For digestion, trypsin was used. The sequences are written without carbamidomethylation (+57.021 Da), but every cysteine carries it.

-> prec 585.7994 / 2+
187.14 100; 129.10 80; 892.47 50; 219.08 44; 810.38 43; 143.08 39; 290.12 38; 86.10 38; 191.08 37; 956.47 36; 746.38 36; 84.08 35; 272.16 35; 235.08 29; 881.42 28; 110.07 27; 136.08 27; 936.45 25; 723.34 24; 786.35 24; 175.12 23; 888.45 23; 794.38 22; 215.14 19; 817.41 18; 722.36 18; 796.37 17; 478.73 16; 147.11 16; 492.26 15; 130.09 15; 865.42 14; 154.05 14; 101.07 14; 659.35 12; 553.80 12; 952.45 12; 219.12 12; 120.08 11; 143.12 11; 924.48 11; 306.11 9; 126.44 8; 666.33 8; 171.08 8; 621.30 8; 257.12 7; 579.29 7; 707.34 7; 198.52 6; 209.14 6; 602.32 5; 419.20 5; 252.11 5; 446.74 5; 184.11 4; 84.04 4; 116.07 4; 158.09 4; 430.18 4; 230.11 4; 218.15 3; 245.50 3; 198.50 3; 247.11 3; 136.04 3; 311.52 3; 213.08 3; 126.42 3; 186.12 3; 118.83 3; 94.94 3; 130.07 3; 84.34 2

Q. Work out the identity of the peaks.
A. y1 +R at 175.12; y3 +M[+15.9949]P at 419.20; y6 +TEH at 786.35; y8 +GL at 956.47; y8^2+ at 478.73; b2 +TI at 215.14; b3 +G at 272.16; y1-NH3 at 158.09; y6-CH4SO at 722.36; y8-CH4SO at 892.47; y8-CH4SO^2+ at 446.74; b8-H2O at 881.42; a2 at 187.14; parent-CH4SO^2+ at 553.80; E-H2O immonium at 84.04; L/I immonium at 86.10; H immonium at 110.07

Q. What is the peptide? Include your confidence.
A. TIGLTEHM[+15.9949]PR
Estimated confidence: strong
Alternatives: none in contention

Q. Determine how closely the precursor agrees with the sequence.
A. The error is -1.7 ppm, given a calculated m/z of 585.8004.

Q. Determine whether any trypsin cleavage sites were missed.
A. Missed sites: 0.

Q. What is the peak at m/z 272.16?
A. The ion b3 gives the peak at m/z 272.16; it corresponds to the first 3 residues (TIG), charge 1+.

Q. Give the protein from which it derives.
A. Histidinol-phosphatase (SMACR_00763, A0A8S8ZXN0), residues 35 to 44.